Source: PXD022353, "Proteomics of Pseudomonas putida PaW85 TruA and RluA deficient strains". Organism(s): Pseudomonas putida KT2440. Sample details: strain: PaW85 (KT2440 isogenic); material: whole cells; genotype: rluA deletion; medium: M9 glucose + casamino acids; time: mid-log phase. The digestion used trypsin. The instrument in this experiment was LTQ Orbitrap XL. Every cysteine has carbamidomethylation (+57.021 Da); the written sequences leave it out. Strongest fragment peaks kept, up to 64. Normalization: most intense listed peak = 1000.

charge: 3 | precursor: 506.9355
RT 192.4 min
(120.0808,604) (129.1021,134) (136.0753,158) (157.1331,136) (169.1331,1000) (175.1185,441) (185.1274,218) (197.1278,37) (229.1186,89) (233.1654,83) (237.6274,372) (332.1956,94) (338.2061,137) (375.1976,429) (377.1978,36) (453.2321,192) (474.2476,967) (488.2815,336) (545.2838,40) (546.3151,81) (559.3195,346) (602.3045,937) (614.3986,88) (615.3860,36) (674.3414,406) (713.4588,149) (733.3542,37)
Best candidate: IAFIGLGNMGAPMAR
Certainty: near certain
Modifications: none; Chemical formula: C67H111N19O17S2; Calculated monoisotopic mass: 1517.7847 Da; Error: -0.0 ppm; Matched intensity: 51%; Cleavages seen: 8 of 14
Ions assigned:
y4: 474.2476
y6: 602.3045
Imm-F: 120.0808
y1: 175.1185
y4²⁺: 237.6274
b2: 185.1274
a2: 157.1331
b3: 332.1956
y5: 545.2838
b6: 615.3860
y3: 377.1978